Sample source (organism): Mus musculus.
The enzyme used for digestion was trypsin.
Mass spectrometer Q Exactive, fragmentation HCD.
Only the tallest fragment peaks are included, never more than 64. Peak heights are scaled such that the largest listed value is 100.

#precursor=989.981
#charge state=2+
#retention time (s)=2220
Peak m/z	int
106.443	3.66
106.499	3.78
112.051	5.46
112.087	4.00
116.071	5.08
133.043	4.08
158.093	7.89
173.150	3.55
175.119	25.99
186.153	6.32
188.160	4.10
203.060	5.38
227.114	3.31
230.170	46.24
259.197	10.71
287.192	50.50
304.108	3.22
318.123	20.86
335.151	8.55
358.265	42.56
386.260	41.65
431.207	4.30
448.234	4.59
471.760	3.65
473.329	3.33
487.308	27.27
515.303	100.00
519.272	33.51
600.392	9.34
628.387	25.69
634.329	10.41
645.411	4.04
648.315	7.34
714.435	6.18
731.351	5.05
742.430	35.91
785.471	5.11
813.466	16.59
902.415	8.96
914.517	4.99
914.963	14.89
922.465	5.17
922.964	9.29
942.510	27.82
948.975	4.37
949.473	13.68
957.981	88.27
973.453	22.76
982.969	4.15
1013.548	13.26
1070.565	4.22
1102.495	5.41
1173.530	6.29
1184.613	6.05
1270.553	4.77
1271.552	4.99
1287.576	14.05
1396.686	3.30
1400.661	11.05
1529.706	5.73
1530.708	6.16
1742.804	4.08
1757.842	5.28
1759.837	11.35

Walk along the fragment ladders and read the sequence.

The precursor sits at m/z 989.981 with charge 2+, so the neutral mass is 1977.947 Da.

The y ladder begins at 19.018 (water plus a proton) and is read from the C-terminus:
y1 175.119: +156.101 = R
y2 335.151: +160.032 = C(+57.02)
y3 448.234: +113.083 = L/I
y4 519.272: +71.038 = A
y5 648.315: +129.043 = E
Spacing between the final y ion and MH+: 1330.64 = unidentified residues

We read the b series from the N-terminus, starting from a proton (1.007):
b1 287.192: +286.185 = G with the terminal +229.16
b2 386.260: +99.068 = V
b3 515.303: +129.043 = E
b4 628.387: +113.084 = L/I
b5 742.430: +114.043 = N
b6 813.466: +71.036 = A
b7 942.510: +129.044 = E
b8 1013.548: +71.038 = A
b9 1070.565: +57.017 = G
b10 1184.613: +114.048 = N

Joining the ladders at b 1184.613 and y 648.315: 147.03 = M(+15.99)

The spectrum is assigned to [TMT6plex]-GVEINAEAGNM[Oxidation]EAIC[Carbamidomethyl]R, calculated mass 1977.945 Da. The masses do not tell L from I, so that choice is not read from the ladders.

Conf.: firm, 99%
Marked peaks:
175.119 → y1
335.151 → y2
448.234 → y3
519.272 → y4
648.315 → y5
287.192 → b1
386.260 → b2
515.303 → b3
628.387 → b4
742.430 → b5
813.466 → b6
942.510 → b7
1013.548 → b8
1070.565 → b9
1184.613 → b10
158.093 → y1-NH3
318.123 → y2-NH3
431.207 → y3-NH3
731.351 → y6-CH4SO
902.415 → y8-CH4SO
973.453 → y9-CH4SO
1102.495 → y10-CH4SO
1173.530 → y11-CH4SO
1287.576 → y12-CH4SO
1400.661 → y13-CH4SO
1529.706 → y14-CH4SO
1396.686 → b12-CH4SO
259.197 → a1
358.265 → a2
487.308 → a3
600.392 → a4
714.435 → a5
785.471 → a6
914.517 → a7
957.981 → parent-CH4SO 2+
112.087 → R-NH3 immonium
133.043 → C(cam) immonium
230.170 → tag ion
1530.708 → y14-CH4SO M+1